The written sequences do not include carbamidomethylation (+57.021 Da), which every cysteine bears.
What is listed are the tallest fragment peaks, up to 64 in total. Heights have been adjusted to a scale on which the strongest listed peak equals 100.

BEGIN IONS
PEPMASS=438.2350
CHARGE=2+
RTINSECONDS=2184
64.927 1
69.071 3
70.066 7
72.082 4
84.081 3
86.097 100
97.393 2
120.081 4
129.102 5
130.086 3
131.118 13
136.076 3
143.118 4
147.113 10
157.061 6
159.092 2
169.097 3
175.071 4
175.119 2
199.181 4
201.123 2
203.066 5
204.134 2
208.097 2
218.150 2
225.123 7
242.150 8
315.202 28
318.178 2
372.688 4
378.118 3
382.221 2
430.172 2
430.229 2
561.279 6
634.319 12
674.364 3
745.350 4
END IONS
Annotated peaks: y1 +K (147.113); y2 +A (218.150); y3 +P (315.202); y4 +D (430.229); y6 +GF (634.319); b2 +IQ (242.150); y1-H2O (129.102); y1-NH3 (130.086); y2-NH3 (201.123); y7-NH3 (745.350); y7-H2O++ (372.688); b2-NH3 (225.123); internal-PA (169.097); Imm-P (70.066); Imm-K-NH3 (84.081); Imm-L/I (86.097); Imm-F (120.081)
Best candidate: IQGFDPAK
Estimated confidence: 99%
Alternative assignments: -
Formula: C40H62N10O12 | Error: +0.7 ppm | Matched intensity: 73% | Backbone bonds with an ion: 5 of 7 | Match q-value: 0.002 | Neutral mass: 874.455 Da | Peptide ends: one end was not made by the enzyme | Order taken from the database: I1-Q2, G3-F4

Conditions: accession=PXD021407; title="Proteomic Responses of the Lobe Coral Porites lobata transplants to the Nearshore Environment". The sample is from Porites lobata. Sample details: material: coral fragment; extract: host S9 post-mitochondrial protein fraction, tryptic digest. The enzyme used for digestion was trypsin. Measured on Q Exactive (HCD).